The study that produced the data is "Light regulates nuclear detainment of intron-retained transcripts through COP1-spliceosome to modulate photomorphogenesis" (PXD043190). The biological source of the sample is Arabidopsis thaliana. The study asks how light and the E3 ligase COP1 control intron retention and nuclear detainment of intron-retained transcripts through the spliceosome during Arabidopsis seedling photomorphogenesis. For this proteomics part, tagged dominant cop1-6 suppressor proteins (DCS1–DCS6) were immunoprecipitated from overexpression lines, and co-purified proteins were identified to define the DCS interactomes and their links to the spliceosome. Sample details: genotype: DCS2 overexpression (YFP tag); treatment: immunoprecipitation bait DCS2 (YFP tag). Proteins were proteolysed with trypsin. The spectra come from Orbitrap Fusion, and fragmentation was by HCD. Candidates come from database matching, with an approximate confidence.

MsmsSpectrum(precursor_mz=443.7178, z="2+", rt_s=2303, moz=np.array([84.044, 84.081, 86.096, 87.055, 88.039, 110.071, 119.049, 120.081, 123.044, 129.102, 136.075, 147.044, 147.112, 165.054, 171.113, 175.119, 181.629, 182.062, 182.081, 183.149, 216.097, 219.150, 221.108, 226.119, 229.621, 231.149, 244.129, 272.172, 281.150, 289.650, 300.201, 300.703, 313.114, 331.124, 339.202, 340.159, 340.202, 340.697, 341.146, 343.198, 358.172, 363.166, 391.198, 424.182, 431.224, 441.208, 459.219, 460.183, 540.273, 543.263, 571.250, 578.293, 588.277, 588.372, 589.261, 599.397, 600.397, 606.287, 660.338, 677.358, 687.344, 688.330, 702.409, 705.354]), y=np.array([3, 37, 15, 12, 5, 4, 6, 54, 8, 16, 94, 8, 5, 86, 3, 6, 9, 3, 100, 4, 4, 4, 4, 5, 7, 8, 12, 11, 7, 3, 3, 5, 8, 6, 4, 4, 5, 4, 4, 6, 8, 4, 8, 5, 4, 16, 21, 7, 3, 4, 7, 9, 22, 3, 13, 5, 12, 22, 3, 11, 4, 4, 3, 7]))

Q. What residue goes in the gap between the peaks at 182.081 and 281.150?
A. The peaks are 99.069 apart, matching valine (V) with residue mass 99.068.

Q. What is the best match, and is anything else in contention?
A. KDNTFVY
Assignment confidence: 0.98

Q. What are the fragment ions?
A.
182.081,y1
281.150,y2
244.129,b2
358.172,b3
459.219,b4
606.287,b5
705.354,b6
226.119,b2-H2O
340.159,b3-H2O
341.146,b3-NH3
441.208,b4-H2O
221.108,b4-H2O++
588.277,b5-H2O
589.261,b5-NH3
687.344,b6-H2O
688.330,b6-NH3
431.224,a4
578.293,a5
677.358,a6
216.097,internal NT
313.114,internal DNT-H2O
331.124,internal DNT
363.166,internal NTF
84.081,immonium K-NH3
87.055,immonium N
88.039,immonium D
120.081,immonium F
136.075,immonium Y

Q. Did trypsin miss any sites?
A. Missed cleavage count: 1; located after K1.